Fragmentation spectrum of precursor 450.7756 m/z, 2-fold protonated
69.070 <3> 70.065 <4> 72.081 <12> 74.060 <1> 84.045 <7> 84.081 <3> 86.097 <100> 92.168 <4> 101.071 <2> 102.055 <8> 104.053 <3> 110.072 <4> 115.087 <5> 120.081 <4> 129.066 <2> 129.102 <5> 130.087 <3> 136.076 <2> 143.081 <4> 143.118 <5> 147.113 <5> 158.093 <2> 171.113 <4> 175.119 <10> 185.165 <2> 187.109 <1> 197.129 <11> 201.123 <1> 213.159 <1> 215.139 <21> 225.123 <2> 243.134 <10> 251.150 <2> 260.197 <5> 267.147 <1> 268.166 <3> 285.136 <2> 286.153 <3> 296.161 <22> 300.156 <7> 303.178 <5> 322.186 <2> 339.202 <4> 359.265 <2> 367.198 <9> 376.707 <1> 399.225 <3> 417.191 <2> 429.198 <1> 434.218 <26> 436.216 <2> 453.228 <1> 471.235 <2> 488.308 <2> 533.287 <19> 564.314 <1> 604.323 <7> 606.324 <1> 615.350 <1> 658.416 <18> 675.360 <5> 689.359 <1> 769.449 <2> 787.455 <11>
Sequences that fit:
1) IEGLEVLK	0.99
Formula: C41H73N9O13; Mass error: +4.3 ppm; Cleavages seen: 7 of 7; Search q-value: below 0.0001; Protein match: Protein phosphatase 1 regulatory subunit 7 (Ppp1r7, Q3UM45); Residues: 92-99; Taxon: Mus musculus; Neutral mass: 899.537 Da
Labelled peaks: 86.097 [Imm-L/I]; 215.139 [a_2]; 658.416 [y_6]; 72.081 [Imm-V]; 787.455 [y_7]; 243.134 [b_2]; 102.055 [Imm-E]; 300.156 [b_3]; 84.045 [Imm-E-H2O]; 147.113 [y_1]; 143.118 [internal-GL-CO]; 260.197 [y_2]; 129.102 [y_1-H2O]; 171.113 [internal-GL]; 399.225 [internal-GLEV]; 84.081 [Imm-K-NH3]; 130.087 [y_1-NH3]; 359.265 [y_3]; 225.123 [b_2-H2O]; 769.449 [y_7-H2O]; 185.165 [internal-VL-CO]; 488.308 [y_4]; 429.198 [internal-EGLE]; 213.159 [internal-VL]

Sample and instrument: This one is from Mus musculus. Recorded for this sample: material: brain tryptic digest; dose: 100 ng peptide injected. Enzyme used for proteolysis: trypsin. Run on Q Exactive, fragmented with HCD.